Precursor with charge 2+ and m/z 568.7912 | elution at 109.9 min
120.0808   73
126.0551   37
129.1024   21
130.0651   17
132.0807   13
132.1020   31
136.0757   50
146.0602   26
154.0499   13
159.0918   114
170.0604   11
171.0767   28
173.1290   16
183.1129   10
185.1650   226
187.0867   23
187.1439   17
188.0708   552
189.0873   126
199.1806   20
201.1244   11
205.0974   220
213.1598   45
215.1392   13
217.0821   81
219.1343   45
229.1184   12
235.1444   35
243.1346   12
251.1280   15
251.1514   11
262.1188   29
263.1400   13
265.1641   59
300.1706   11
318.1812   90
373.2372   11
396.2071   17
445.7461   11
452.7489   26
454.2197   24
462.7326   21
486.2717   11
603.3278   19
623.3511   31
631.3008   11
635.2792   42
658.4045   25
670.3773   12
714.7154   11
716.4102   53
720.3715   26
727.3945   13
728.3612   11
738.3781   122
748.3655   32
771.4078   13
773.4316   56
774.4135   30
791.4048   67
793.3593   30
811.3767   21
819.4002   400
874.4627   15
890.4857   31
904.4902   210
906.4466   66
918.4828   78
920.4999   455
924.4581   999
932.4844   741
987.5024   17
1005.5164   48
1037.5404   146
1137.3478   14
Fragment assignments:
| m/z | ion |
|---|---|
| 120.08 | Imm-F |
| 159.09 | Imm-W |
| 187.09 | y1-H2O |
| 189.09 | a2 |
| 205.10 | y1 |
| 217.08 | b2 |
| 300.17 | y2-H2O |
| 318.18 | y2 |
| 635.28 | b5 |
| 658.40 | y5 |
| 720.37 | a6 |
| 748.37 | b6 |
| 773.43 | y6 |
| 791.40 | a7 |
| 819.40 | b7 |
| 904.49 | a8 |
| 920.50 | y7 |
| 932.48 | b8 |
Best match: SEFDRLALW
Probability: 0.99
Elemental formula: C53H77N13O15
Mass error: +1.4 ppm
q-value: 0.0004
Species: Homo sapiens
Likely also present: VLWDRTFSL, 2+, precursor 568.81. Ions: y1 132.10, b2 213.16, y2 219.13, y5 623.35, y6 738.38, b7 918.48, y7 924.46, b8 1005.52, y8 1037.54

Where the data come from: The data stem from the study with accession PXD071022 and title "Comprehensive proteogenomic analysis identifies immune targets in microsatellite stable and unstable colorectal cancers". Biological source: Homo sapiens. The workflow contained no protease digestion step. Mass spectrometer used: Orbitrap Ascend.